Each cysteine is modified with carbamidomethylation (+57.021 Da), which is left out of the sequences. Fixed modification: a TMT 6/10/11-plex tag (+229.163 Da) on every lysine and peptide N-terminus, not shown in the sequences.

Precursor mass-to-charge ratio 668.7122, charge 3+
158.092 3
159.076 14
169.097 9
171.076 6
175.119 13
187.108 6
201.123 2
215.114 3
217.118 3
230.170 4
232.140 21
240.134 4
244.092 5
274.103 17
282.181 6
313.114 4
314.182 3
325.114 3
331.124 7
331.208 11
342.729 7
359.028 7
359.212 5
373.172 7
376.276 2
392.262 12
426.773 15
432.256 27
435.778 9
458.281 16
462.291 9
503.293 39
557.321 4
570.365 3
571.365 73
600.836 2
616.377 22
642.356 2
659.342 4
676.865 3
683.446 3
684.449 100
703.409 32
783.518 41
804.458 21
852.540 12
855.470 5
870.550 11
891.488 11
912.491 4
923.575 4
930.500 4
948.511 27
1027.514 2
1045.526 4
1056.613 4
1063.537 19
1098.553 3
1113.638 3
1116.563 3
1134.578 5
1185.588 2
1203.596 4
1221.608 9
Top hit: EVLIVSADGSTSLATVGR (99%)
Mods: only the fixed ones | Calculated mass: 2003.1102 Da | Mass error: +2.3 ppm | Explained intensity: 83% | Bonds covered: 17 of 17 | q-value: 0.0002
Ion assignments:
158.092 3 y1-NH3+
159.076 14 internal-SA
169.097 9 internal-VS-H2O
171.076 6 none
175.119 13 y1+
187.108 6 internal-VS
201.123 2 internal-SL
215.114 3 y2-NH3+
217.118 3 none
230.170 4 whole tag
232.140 21 y2+
240.134 4 none
244.092 5 internal-ADG
274.103 17 internal-SAD
282.181 6 none
313.114 4 none
314.182 3 y3-NH3+
325.114 3 none
331.124 7 internal-SADG
331.208 11 y3+
342.729 7 none
359.028 7 none
359.212 5 b1+
373.172 7 internal-VSAD
376.276 2 none
392.262 12 none
426.773 15 none
432.256 27 y4+
435.778 9 none
458.281 16 b2+
462.291 9 none
503.293 39 y5+
557.321 4 none
570.365 3 none
571.365 73 b3+
600.836 2 none
616.377 22 y6+
642.356 2 none
659.342 4 none
676.865 3 none
683.446 3 none
684.449 100 b4+
703.409 32 y7+
783.518 41 b5+
804.458 21 y8+
852.540 12 b6-H2O+
855.470 5 none
870.550 11 b6+
891.488 11 y9+
912.491 4 none
923.575 4 b7-H2O+
930.500 4 y10-H2O+
948.511 27 y10+
1027.514 2 none
1045.526 4 y11-H2O+
1056.613 4 b8+
1063.537 19 y11+
1098.553 3 none
1113.638 3 b9+
1116.563 3 y12-H2O+
1134.578 5 y12+
1185.588 2 none
1203.596 4 y13-H2O+
1221.608 9 y13+

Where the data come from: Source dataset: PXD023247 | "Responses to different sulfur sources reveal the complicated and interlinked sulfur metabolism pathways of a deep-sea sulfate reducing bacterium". In terms of species, the sample is from Oceanidesulfovibrio marinus. Experimental condition: run type: fraction series; strain: CS1; material: cells. Proteolytic enzyme: trypsin. MS instrument: Q Exactive Plus | fragmentation: HCD.